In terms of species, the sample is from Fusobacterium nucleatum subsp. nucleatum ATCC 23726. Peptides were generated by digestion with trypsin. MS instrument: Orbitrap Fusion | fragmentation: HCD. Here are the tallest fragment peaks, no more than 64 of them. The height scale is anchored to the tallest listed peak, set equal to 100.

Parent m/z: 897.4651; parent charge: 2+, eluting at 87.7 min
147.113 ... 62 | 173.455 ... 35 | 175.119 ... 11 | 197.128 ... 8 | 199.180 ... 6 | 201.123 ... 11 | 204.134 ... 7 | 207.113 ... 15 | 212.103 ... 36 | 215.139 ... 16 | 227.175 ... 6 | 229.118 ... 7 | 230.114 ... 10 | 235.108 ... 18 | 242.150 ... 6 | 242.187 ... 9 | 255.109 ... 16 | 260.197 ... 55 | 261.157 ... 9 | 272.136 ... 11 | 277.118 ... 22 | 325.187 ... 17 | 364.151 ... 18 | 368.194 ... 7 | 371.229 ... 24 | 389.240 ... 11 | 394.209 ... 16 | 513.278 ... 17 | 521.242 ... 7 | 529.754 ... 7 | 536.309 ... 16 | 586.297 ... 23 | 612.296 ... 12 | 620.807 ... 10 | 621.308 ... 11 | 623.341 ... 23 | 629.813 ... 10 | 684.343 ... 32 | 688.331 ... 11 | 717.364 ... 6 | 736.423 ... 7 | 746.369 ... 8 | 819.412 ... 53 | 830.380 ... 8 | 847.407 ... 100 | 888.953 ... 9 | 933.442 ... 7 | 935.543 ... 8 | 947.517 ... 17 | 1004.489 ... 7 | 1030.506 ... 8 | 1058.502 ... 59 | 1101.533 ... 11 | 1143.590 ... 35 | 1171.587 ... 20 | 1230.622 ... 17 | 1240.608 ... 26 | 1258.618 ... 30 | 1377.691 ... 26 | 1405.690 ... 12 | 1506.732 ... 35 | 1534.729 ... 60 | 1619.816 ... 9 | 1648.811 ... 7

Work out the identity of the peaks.
147.113 is y(1), 201.123 is internal LS, 207.113 is internal SF-CO, 212.103 is internal PN, 235.108 is internal SF, 242.150 is internal LQ, 242.187 is y(2)-H2O, 255.109 is b(2)-NH3, 260.197 is y(2), 272.136 is b(2), 277.118 is internal FE, 325.187 is internal PNL, 364.151 is internal SFE, 368.194 is b(3)-NH3, 371.229 is y(3)-H2O, 389.240 is y(3), 513.278 is b(4), 521.242 is b(9)-NH3++, 529.754 is b(9)++, 536.309 is y(4), 586.297 is b(10)++, 620.807 is b(11)-H2O++, 621.308 is b(11)-H2O++ isotope, 623.341 is y(5), 629.813 is b(11)++, 684.343 is b(6), 688.331 is internal PNLSFE, 736.423 is y(6), 819.412 is a(7), 830.380 is b(7)-NH3, 847.407 is b(7), 888.953 is precursor-NH3++, 947.517 is y(8), 1030.506 is a(9), 1058.502 is b(9), 1143.590 is a(10), 1171.587 is b(10), 1230.622 is a(11), 1240.608 is b(11)-H2O, 1258.618 is b(11), 1377.691 is a(12), 1405.690 is b(12), 1506.732 is a(13), 1534.729 is b(13)

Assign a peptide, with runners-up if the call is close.
DRLQGNYPNLSFEIK
P(correct): 99%

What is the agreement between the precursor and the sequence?
The error is +2.7 ppm, given a calculated m/z of 897.4627.

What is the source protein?
Porphobilinogen deaminase (hemC, Q8RFP5), residues 24 to 38.

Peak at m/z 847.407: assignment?
The peak at m/z 847.407 comes from b(7), that is, the first 7 residues (DRLQGNY), charge 1+.

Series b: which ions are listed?
b2, b4, b6, b7, b9, b10, b11, b12 and b13.